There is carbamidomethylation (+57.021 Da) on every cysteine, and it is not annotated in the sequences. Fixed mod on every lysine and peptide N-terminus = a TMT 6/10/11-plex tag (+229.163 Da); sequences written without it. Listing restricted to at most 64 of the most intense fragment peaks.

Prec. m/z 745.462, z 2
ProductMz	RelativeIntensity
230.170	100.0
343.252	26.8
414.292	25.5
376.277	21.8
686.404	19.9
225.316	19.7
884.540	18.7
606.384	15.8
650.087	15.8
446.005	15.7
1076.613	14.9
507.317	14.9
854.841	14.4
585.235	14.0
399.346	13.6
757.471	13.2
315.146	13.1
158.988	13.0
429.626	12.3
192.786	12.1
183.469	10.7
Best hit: LATGNVVVMK (near certain, 99%)
PTMs: only the fixed ones
Elemental formula: C61[13C]8H122N14[15N]2O17S
Bond coverage: 6 of 9
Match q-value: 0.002
Source protein: Aldehyde dehydrogenase, mitochondrial (ALDH2, P05091)
Position in protein: 200-209
Protein's organism: Homo sapiens
Peptide ends: one end was not made by the enzyme
Order taken from the database: T3-N5
Annotation: 230.170 = intact tag, 343.252 = b_1, 376.277 = y_1, 414.292 = b_2, 507.317 = y_2, 606.384 = y_3, 686.404 = b_5, 884.540 = b_7

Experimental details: Source organism: Homo sapiens. Protein digestion was performed with trypsin.